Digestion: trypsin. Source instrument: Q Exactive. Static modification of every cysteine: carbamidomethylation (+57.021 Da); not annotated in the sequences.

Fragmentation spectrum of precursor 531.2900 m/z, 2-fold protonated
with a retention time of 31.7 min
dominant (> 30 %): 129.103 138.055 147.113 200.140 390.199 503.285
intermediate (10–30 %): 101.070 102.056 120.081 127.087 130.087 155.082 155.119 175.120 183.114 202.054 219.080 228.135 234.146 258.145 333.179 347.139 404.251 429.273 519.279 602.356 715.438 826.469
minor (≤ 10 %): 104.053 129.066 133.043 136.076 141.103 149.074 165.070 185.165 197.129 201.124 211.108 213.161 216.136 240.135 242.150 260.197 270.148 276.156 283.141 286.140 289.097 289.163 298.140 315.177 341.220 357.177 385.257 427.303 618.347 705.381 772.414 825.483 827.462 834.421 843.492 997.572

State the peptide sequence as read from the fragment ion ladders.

The precursor at m/z 531.2900, charge 2+, has a neutral mass of 1060.565 Da.

The y series goes from the C-terminus, and its starting value is water plus a proton (19.018):
y1 147.113: +128.095 = K
y2 276.156: +129.043 = E
y3 333.179: +57.023 = G
y4 390.199: +57.020 = G
y5 503.285: +113.086 = L/I
y6 602.356: +99.071 = V
y7 715.438: +113.082 = L/I
y8 843.492: +128.054 = Q
MH+ exceeds the last y ion by 218.08, corresponding to a gap consistent with A + M(+15.99), or M + S

Take a proton (1.007) as the start and read the b series from the N-terminus:
b2 219.080: +218.073 = a gap consistent with A + M(+15.99), or M + S
b3 347.139: +128.059 = Q

The steps fix <218.073>QLVLGGEK, where a mass stands for residues that they leave open. I and L are not distinguished.

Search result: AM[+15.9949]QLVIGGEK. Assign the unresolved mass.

The gap of 218.073 is AM[+15.9949], calculated 218.073.
Peptide mass: 1060.559 Da (calculated).

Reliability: 99%
Peak annotations: y1 at 147.113 | y2 at 276.156 | y3 at 333.179 | y4 at 390.199 | y5 at 503.285 | y6 at 602.356 | y7 at 715.438 | y8 at 843.492 | b2 at 219.080 | b3 at 347.139 | y1-18 at 129.103 | y1-17 at 130.087 | y2-18 at 258.145 | y8-18 at 825.483 | y8-17 at 826.469 | b2-64 at 155.082 | b3-64 at 283.141 | internal IGG at 228.135 | internal QLV at 341.220 | internal IGGE at 357.177 | immonium Q at 101.070 | immonium E at 102.056 | immonium M at 104.053